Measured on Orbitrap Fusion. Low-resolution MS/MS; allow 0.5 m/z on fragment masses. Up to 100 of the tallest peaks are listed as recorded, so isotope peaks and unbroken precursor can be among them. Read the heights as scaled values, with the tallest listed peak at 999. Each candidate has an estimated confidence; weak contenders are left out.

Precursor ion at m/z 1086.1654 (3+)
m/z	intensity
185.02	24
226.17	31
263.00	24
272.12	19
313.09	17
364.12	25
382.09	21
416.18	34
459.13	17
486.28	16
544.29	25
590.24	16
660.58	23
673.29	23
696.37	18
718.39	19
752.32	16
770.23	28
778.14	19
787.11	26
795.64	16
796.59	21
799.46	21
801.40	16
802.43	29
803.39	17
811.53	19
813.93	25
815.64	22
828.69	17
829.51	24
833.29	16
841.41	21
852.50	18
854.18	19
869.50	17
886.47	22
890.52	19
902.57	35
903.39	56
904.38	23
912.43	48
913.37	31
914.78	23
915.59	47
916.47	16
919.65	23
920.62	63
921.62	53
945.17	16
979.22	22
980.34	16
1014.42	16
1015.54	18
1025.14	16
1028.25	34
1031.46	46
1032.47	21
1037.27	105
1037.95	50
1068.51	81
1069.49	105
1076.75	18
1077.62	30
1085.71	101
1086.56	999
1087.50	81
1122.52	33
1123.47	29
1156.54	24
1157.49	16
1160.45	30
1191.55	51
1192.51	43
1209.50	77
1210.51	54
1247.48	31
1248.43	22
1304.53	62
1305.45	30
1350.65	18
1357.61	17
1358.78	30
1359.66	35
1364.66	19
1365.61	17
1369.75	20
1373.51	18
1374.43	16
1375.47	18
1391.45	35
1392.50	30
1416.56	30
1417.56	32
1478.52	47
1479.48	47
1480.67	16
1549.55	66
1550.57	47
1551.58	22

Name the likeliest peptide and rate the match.
AAFTTPDHAPLSPQSSVASSGSEQTEEQGSSR[Label:13C(6)15N(4)] - confident, 99%

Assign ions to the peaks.
b12 at 1209.50, y15 at 1549.55, y12 at 1304.53, y8 at 903.39, b12 13C at 1210.51, b12-H2O at 1191.55, y14 at 1478.52, y15 13C at 1550.57, y14 13C at 1479.48, y9 at 1031.46, b12-H2O 13C at 1192.51, y13 at 1391.45, y4 at 416.18, b11 at 1122.52, y11 at 1247.48, y10 at 1160.45, y13 13C at 1392.50, y12 13C at 1305.45, b14-H2O at 1416.56, y7 at 802.43, b11 13C at 1123.47, y5 at 544.29, y1 at 185.02, y8 13C at 904.38, y6 at 673.29, y11 13C at 1248.43, y9 13C at 1032.47, b8 at 841.41, y2 at 272.12, y13-H2O at 1373.51, y13++ at 696.37, y7 13C at 803.39, b27++ at 1357.61, y13-H2O 13C at 1374.43, y9-NH3 at 1014.42

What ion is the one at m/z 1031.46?
Peak at m/z 1031.46, assigned y9: the last 9 residues (QTEEQGSSR), charge 1+.

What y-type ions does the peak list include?
y1, y2, y4, y5, y6, y7, y8, y9, y10, y11, y12, y13, y14 and y15.